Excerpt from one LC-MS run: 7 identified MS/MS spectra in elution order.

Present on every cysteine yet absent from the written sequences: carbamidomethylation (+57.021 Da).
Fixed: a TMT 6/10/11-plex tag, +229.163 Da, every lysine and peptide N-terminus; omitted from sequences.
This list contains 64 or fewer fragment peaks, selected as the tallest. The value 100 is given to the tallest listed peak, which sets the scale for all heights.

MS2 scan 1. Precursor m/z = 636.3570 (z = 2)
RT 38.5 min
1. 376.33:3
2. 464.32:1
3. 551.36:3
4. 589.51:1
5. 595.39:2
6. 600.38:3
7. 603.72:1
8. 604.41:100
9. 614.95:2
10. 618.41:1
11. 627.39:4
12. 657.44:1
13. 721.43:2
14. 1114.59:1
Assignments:
- y_1 +K, 376.33
- b_2 +SF, 464.32
- b_3 +S, 551.36
- precursor-H2O(2+), 627.39
Proposed peptide: SFSPTM(+15.99)K, 0.90
Taxon: Homo sapiens
Measured neutral mass: 1270.699 Da

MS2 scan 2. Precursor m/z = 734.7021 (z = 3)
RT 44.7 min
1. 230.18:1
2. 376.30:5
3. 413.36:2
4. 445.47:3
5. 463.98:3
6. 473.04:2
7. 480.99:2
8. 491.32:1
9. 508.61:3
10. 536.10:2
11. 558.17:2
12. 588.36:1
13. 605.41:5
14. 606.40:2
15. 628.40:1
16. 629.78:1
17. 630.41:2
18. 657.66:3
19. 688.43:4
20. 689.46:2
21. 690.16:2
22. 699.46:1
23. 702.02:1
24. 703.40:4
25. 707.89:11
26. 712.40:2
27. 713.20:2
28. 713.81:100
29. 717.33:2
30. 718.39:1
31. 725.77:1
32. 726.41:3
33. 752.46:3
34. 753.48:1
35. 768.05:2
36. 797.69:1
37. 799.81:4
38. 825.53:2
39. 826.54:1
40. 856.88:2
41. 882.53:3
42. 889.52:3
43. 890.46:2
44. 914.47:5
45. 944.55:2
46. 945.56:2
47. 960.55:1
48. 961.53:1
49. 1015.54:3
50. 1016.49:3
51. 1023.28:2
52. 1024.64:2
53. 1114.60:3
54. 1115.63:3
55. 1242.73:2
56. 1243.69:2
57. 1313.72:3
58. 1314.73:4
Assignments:
- y_1 +K, 376.30
- y_3 +ND, 605.41
- y_4 +M(+15.99), 752.46
- y_5 +H, 889.52
- y_5(2+), 445.47
- y_6(2+) +A, 480.99
- b_7, 1015.54
- b_8 +V, 1114.60
- b_10 +QA, 1313.72
- y_3 isotope, 606.40
- y_4 isotope, 753.48
- y_5 isotope, 890.46
Proposed peptide: SFYSTEAVQAHM(+15.99)NDK, 0.99
Taxon: Homo sapiens
Measured neutral mass: 2201.084 Da

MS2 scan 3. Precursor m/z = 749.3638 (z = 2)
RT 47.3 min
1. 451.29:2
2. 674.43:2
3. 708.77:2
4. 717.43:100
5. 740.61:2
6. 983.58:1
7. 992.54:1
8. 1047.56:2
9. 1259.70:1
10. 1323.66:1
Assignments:
- y_3 +FER, 451.29
- b_7, 1047.56
- b_9 +FE, 1323.66
- b_4-NH3, 717.43
Proposed peptide: M(+15.99)ENNLAEFER, 0.90
Taxon: Homo sapiens
Measured neutral mass: 1496.713 Da

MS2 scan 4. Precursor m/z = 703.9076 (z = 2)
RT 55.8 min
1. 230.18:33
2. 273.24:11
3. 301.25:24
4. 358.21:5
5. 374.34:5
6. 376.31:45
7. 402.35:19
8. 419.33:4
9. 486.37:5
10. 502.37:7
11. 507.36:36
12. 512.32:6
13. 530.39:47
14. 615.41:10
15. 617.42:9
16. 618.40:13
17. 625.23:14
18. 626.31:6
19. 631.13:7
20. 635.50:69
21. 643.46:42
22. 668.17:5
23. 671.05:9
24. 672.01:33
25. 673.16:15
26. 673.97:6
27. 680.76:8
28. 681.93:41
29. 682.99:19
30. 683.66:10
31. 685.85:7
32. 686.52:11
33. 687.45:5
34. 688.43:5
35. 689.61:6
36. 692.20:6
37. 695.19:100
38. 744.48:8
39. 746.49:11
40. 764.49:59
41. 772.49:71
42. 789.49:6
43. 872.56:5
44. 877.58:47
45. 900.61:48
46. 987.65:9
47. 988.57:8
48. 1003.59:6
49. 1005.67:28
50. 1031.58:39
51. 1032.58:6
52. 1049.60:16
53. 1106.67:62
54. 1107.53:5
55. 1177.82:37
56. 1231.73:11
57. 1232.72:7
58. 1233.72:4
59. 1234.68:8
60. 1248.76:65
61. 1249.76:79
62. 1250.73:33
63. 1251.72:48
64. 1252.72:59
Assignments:
- y_1 +K, 376.31
- y_2 +M, 507.36
- y_3 +Q, 635.50
- y_4 +E, 764.49
- y_5 +L, 877.58
- y_6 +Q, 1005.67
- y_7 +T, 1106.67
- b_1 +A, 301.25
- b_2 +T, 402.35
- b_3 +Q, 530.39
- b_4 +L, 643.46
- b_5 +E, 772.49
- b_6 +Q, 900.61
- b_7 +M, 1031.58
- y_3-H2O, 617.42
- y_3-NH3, 618.40
- y_4-H2O, 746.49
- y_6-H2O, 987.65
- b_3-H2O, 512.32
- a_1, 273.24
- a_2, 374.34
- a_3, 502.37
- a_5, 744.48
- a_6, 872.56
- a_7, 1003.59
- precursor-H2O(2+), 695.19
- b_7 isotope, 1032.58
- y_7 isotope, 1107.53
Proposed peptide: ATQLEQMK, 0.99
Taxon: Homo sapiens
Measured neutral mass: 1405.801 Da

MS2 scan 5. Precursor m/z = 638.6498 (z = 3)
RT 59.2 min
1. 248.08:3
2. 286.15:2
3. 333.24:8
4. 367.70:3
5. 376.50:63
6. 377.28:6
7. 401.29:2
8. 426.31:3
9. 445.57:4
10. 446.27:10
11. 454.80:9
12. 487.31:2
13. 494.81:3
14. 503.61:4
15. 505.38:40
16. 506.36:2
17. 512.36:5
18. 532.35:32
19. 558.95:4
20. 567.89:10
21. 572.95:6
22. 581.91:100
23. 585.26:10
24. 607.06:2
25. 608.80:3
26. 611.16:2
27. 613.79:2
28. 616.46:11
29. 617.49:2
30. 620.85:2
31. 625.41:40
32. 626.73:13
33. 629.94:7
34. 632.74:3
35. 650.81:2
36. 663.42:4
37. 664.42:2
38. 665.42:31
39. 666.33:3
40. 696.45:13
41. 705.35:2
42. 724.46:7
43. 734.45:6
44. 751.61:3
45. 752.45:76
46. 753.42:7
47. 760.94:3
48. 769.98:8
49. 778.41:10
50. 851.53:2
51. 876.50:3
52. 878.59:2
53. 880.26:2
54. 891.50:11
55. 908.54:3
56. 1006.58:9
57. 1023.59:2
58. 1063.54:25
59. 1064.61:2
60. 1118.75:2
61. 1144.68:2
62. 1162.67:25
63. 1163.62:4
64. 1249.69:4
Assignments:
- y_1 +K, 376.50
- y_2 +E, 505.38
- y_3 +C, 665.42
- y_3(2+), 333.24
- y_4 +S, 752.45
- y_5 +V, 851.53
- y_5(2+), 426.31
- y_6 +G, 908.54
- y_6(2+), 454.80
- y_7 +D, 1023.59
- y_7(2+), 512.36
- y_9(2+) +DI, 626.73
- b_4, 663.42
- b_5 +D, 778.41
- b_6 +I, 891.50
- b_7 +D, 1006.58
- b_8 +G, 1063.54
- b_9 +V, 1162.67
- b_9(2+), 581.91
- b_10 +S, 1249.69
- b_10(2+), 625.41
- b_12(2+) +CE, 769.98
- y_2-H2O, 487.31
- y_4-H2O, 734.45
- b_7-H2O(2+), 494.81
- b_9-H2O, 1144.68
- b_9-H2O(2+), 572.95
- b_10-H2O(2+), 616.46
- b_11-H2O(2+), 696.45
- b_12-H2O(2+), 760.94
- b_3 or b_8(2+), 532.35
- y_2 isotope, 506.36
- b_4 isotope, 664.42
- y_3 isotope, 666.33
- y_4 isotope, 753.42
- b_8 isotope, 1064.61
- b_9 isotope, 1163.62
Proposed peptide: SQSMDIDGVSCEK, 0.99
Taxon: Homo sapiens
Measured neutral mass: 1912.928 Da

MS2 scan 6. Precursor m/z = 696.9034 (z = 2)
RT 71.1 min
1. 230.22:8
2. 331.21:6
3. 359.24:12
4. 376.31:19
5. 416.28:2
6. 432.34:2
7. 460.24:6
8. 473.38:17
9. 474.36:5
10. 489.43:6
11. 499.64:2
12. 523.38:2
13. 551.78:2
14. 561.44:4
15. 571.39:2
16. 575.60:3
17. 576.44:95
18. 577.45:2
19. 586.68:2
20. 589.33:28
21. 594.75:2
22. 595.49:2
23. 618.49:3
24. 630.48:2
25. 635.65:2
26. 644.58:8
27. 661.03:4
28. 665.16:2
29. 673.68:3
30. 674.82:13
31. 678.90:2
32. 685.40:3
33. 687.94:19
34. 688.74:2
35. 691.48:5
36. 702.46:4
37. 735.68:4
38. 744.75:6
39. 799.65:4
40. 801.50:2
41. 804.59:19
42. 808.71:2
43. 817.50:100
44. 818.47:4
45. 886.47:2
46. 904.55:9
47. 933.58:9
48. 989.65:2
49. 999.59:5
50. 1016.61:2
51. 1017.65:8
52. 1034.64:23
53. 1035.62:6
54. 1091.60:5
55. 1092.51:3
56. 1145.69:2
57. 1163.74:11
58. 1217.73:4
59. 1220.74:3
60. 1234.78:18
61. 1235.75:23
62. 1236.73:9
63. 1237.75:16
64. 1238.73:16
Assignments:
- y_1 +K, 376.31
- y_2 +L, 489.43
- y_3 +S, 576.44
- y_4 +D, 691.48
- y_5 +L, 804.59
- y_6 +E, 933.58
- y_7 +T, 1034.64
- b_1 +E, 359.24
- b_2 +T, 460.24
- b_3 +E, 589.33
- b_4 +L, 702.46
- b_5 +D, 817.50
- b_6 +S, 904.55
- y_7-H2O, 1016.61
- b_3-H2O, 571.39
- b_4-NH3, 685.40
- b_6-H2O, 886.47
- b_7-H2O, 999.59
- a_1, 331.21
- a_2, 432.34
- a_3, 561.44
- b_7 or y_7-NH3, 1017.65
- precursor-H2O(2+), 687.94
- y_3 isotope, 577.45
- b_5 isotope, 818.47
- y_7 isotope, 1035.62
Proposed peptide: ETELDSLK, 0.99
Taxon: Homo sapiens
Measured neutral mass: 1391.792 Da

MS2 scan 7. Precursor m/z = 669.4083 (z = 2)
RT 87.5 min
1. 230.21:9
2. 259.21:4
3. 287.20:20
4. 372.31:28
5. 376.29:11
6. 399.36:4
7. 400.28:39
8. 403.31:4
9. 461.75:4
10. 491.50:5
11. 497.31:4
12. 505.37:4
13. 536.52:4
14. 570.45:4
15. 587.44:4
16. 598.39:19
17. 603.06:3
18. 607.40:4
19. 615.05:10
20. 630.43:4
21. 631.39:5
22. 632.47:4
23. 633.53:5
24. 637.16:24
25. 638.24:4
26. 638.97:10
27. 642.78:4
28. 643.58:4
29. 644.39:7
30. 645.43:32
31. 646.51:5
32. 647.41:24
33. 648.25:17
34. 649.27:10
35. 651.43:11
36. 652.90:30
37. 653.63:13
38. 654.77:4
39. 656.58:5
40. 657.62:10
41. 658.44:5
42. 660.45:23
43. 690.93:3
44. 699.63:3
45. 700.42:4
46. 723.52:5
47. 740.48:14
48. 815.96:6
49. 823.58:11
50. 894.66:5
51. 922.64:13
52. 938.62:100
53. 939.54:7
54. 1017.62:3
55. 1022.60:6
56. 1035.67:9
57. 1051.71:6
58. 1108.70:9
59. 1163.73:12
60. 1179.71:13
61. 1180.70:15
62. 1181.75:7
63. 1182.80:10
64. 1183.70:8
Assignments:
- y_6, 740.48
- y_8 +PT, 938.62
- y_9 +L, 1051.71
- b_1 +G, 287.20
- b_2 +L, 400.28
- b_4 +PT, 598.39
- b_6 +PQ, 823.58
- b_7 +V, 922.64
- b_8 +L, 1035.67
- b_9 +Q, 1163.73
- y_3-NH3, 399.36
- y_6-NH3, 723.52
- b_8-H2O, 1017.62
- a_1, 259.21
- a_2, 372.31
- a_4, 570.45
- a_7, 894.66
- precursor-H2O(2+), 660.45
- y_8 isotope, 939.54
Proposed peptide: GLPTPQVLQR, 0.99
Taxon: Homo sapiens
Measured neutral mass: 1336.802 Da

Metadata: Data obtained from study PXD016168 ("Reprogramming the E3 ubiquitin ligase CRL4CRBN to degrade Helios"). The sample was obtained from Homo sapiens. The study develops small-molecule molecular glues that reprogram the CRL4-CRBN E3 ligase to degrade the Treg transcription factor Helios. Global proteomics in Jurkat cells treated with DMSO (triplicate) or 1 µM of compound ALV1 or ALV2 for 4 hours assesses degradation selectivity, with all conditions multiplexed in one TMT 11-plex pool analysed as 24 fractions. Recorded for this sample: run type: fraction series; strain: Jurkat; material: cells; health: T-cell acute lymphoblastic leukemia cell line; time: 4 hours; tmt channels: vehicle (DMSO) x3, ALV1 1 µM, ALV2 1 µM; fraction: 22. Proteins were cut into peptides with trypsin. These are CID spectra acquired on Orbitrap Fusion Lumos. Fragment tolerance: 0.5 m/z.